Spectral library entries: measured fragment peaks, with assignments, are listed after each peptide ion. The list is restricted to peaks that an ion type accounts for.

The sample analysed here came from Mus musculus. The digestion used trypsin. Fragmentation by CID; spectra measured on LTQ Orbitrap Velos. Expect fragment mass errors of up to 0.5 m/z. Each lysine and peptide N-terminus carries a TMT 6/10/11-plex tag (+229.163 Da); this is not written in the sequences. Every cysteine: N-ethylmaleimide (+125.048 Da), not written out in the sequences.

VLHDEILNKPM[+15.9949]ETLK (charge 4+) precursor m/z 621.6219
mz[376.3]=47.1 "y1"; mz[412.4]=42.3 "b5^2+"; mz[468.9]=56.1 "b6^2+"; mz[507.7]=100.0 "b9^3+"; mz[525.2]=20.9 "b7^2+"
mz[582.4]=14.6 "b8^2+"; mz[590.4]=14.6 "y3"; mz[661.0]=19.6 "y7^2+"; mz[717.9]=61.8 "y8^2+"; mz[761.1]=48.4 "b9^2+"
mz[774.7]=60.9 "y9^2+"; mz[963.6]=26.5 "y6"
Confidence: near certain

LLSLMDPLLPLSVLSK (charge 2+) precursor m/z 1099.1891
mz[456.3]=29.0 "b2"; mz[543.6]=20.3 "b3 or y8^2+"; mz[656.4]=11.9 "b4"; mz[762.6]=39.3 "y5"; mz[763.5]=13.1 "y5 isotope"
mz[902.5]=88.8 "b6"; mz[903.6]=64.1 "b6 isotope"; mz[972.7]=67.6 "y7"; mz[973.6]=33.7 "y7 isotope"; mz[1090.2]=10.7 "parent-H2O^2+"
mz[1199.0]=13.6 "y9"; mz[1225.9]=17.8 "b9"; mz[1295.9]=100.0 "y10"
Confidence: near certain

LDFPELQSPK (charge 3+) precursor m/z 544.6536
mz[237.2]=9.8 "y2^2+"; mz[343.3]=3.2 "b1"; mz[344.6]=9.2 "y4^2+"; mz[376.3]=9.0 "y1"; mz[401.4]=3.0 "y5^2+"
mz[458.4]=2.8 "b2"; mz[472.7]=28.4 "b6^2+"; mz[473.3]=85.5 "y2"; mz[474.3]=7.8 "y2 isotope"; mz[560.4]=27.6 "y3"
mz[561.3]=4.4 "y3 isotope"; mz[571.5]=49.8 "b8-H2O^2+"; mz[580.5]=100.0 "b8^2+"; mz[605.3]=7.9 "b3"; mz[670.4]=5.4 "y4-H2O"
mz[688.4]=6.2 "y4"; mz[831.4]=31.9 "b5"; mz[832.4]=5.3 "b5 isotope"; mz[944.5]=12.3 "b6"; mz[945.5]=2.8 "b6 isotope"
mz[1072.5]=5.3 "b7"; mz[1159.5]=3.9 "b8"
Confidence: near certain

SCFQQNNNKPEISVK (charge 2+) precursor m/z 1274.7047
mz[562.5]=17.3 "y3"; mz[675.5]=25.3 "y4"; mz[820.5]=9.5 "b4"; mz[824.5]=19.6 "b9^2+"; mz[901.6]=80.6 "y6"
mz[920.4]=11.6 "a5"; mz[937.5]=39.1 "b11^2+"; mz[948.4]=15.2 "b5"; mz[1037.5]=13.5 "b13^2+"; mz[1062.6]=22.7 "b6"
mz[1087.1]=11.8 "b14^2+"; mz[1176.5]=18.5 "b7"; mz[1177.5]=12.4 "b7 isotope"; mz[1265.7]=30.2 "parent-H2O^2+"; mz[1290.6]=20.8 "b8"
mz[1372.8]=12.4 "y8"; mz[1373.8]=9.0 "y8 isotope"; mz[1486.9]=15.4 "y9"; mz[1601.0]=24.9 "y10"; mz[1601.9]=8.4 "y10 isotope"
mz[1647.7]=100.0 "b9"; mz[1648.8]=22.9 "b9 isotope"; mz[1728.9]=16.1 "y11"; mz[1856.9]=9.6 "b11-NH3 or y12"; mz[1873.8]=12.4 "b11"
mz[1986.7]=33.1 "b12"; mz[1987.5]=9.0 "b12 isotope"
Confidence: near certain